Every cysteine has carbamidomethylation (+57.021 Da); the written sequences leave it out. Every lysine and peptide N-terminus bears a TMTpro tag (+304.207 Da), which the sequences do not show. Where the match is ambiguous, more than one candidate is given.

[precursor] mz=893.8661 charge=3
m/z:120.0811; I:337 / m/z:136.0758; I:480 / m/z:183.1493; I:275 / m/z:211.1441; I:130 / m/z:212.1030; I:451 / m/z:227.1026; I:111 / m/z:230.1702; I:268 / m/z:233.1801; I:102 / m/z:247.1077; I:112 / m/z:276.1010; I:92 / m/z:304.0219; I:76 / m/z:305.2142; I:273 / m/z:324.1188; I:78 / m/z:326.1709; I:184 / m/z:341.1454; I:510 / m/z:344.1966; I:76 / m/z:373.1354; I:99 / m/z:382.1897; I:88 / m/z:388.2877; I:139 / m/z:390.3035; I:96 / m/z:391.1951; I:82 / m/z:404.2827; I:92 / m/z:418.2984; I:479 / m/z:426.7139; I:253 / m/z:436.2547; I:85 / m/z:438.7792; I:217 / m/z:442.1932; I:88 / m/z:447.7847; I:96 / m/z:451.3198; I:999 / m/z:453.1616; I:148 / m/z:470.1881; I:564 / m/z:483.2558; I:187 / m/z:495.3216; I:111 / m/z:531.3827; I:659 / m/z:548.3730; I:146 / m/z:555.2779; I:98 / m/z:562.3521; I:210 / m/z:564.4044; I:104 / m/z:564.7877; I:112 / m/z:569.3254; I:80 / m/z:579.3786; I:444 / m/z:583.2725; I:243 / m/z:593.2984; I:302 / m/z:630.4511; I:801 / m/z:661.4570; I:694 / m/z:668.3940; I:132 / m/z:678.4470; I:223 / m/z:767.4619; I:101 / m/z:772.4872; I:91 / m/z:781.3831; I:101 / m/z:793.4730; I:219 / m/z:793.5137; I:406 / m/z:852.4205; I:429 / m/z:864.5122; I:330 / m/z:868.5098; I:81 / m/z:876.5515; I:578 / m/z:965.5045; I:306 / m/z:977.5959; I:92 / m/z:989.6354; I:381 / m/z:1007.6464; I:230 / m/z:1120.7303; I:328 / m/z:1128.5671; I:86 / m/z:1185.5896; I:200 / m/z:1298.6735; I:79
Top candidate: LIVYTILPNEELIADVQK 0.99
Modified residues: only the fixed ones; Elemental formula: C112[13C]14H209N23[15N]4O35; Calculated mass: 2678.5756 Da; Explained intensity: 61%; Bonds covered: 12 of 17; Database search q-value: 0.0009; Neutral mass: 2678.576 Da
Identified fragments: y1 451.3198, y2 579.3786, y3 678.4470, y4 793.4730, y5 864.5122, y6 977.5959, b1 418.2984, b2 531.3827, b3 630.4511, b4 793.5137, b6 1007.6464, b7 1120.7303, y2-NH3 562.3521, b5-H2O 876.5515, b6-H2O 989.6354, a1 390.3035, internal-LP-CO 183.1493, internal-LP 211.1441, internal-PN 212.1030, internal-PNE 341.1454, internal-NEE 373.1354, internal-PNEE 470.1881, internal-PNEEL 583.2725, immonium Y 136.0758, cleaved tag 305.2142

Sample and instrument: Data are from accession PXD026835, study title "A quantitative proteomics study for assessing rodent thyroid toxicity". Organism(s): Rattus norvegicus. Conditions of this sample: strain: Wistar (RjHan:WI), male; material: liver; fraction: 1. The proteins underwent trypsin digestion. Fragment spectra were generated by HCD and measured on Q Exactive HF.